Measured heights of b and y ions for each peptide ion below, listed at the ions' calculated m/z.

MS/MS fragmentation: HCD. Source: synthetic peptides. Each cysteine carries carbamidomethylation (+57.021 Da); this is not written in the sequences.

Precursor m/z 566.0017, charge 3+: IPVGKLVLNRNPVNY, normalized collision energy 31
182.081 : 999 <y1>
211.144 : 364 <b2>
296.124 : 998 <y2>
310.213 : 126 <b3>
354.244 : 71 <b7++>
367.234 : 36 <b4>
492.245 : 154 <y4>
495.329 : 263 <b5>
545.858 : 67 <b10++>
602.880 : 799 <b11++>
606.288 : 16 <y5>
608.413 : 87 <b6>
651.406 : 357 <b12++>
665.385 : 28 <y11++>
693.896 : 221 <y12++>
700.940 : 716 <b13++>
707.481 : 154 <b7>
743.430 : 258 <y13++>
757.962 : 479 <b14++>
762.389 : 64 <y6>
791.957 : 772 <y14++>
876.432 : 154 <y7>
989.516 : 160 <y8>
1088.585 : 114 <y9>
1201.669 : 96 <y10>
1204.752 : 18 <b11>
1386.785 : 24 <y12>

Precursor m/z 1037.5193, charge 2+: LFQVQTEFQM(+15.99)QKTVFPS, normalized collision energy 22
203.103 : 683 <y2>
261.160 : 5 <b2>
350.171 : 874 <y3>
389.218 : 93 <b3>
449.239 : 16 <y4>
488.287 : 70 <b4>
550.287 : 19 <y5>
616.345 : 65 <b5>
678.382 : 39 <y6>
679.326 : 5 <y11++>
717.393 : 44 <b6>
762.879 : 27 <b12++>
813.403 : 187 <b13++>
846.436 : 72 <b7>
862.937 : 416 <b14++>
907.443 : 34 <y15++>
936.472 : 999 <b15++>
953.476 : 50 <y8>
984.998 : 79 <b16++>
993.504 : 58 <b8>
1081.535 : 38 <y9>
1121.563 : 53 <b9>
1228.603 : 50 <y10>
1268.598 : 34 <b10>
1357.646 : 29 <y11>
1396.657 : 35 <b11>
1458.693 : 43 <y12>
1524.752 : 15 <b12>
1586.752 : 22 <y13>
1625.799 : 19 <b13>
1685.820 : 7 <y14>
1724.868 : 178 <b14>
1871.936 : 75 <b15>

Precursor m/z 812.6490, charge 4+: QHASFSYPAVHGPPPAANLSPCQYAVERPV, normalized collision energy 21
215.139 : 135 <y2>
371.240 : 81 <y3>
500.283 : 118 <y4>
572.615 : 49 <b17+++>
599.351 : 74 <y5>
609.800 : 999 <y10++>
610.629 : 114 <b18+++>
648.323 : 167 <b19+++>
653.316 : 191 <y11++>
670.388 : 137 <y6>
677.334 : 172 <b20+++>
738.855 : 62 <b14++>
766.880 : 80 <y13++>
777.395 : 91 <y22+++>
787.381 : 71 <b15++>
822.900 : 104 <b16++>
833.452 : 117 <y7>
858.418 : 132 <b17++>
860.069 : 62 <b24+++>
915.440 : 623 <b18++>
961.510 : 52 <y8>
971.982 : 133 <b19++>
1011.819 : 91 <b28+++>
1015.498 : 435 <b20++>
1121.541 : 81 <y9>
1130.071 : 127 <y21++>
1218.594 : 609 <y10>
1305.626 : 119 <y11>

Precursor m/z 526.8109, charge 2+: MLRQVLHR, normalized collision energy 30
175.119 : 999 <y1>
245.132 : 46 <b2>
312.178 : 80 <y2>
401.233 : 110 <b3>
404.749 : 48 <y6++>
425.262 : 113 <y3>
439.755 : 115 <b7++>
461.291 : 30 <y7++>
524.330 : 62 <y4>
529.292 : 35 <b4>
628.360 : 55 <b5>
652.389 : 200 <y5>
741.444 : 246 <b6>
878.503 : 673 <b7>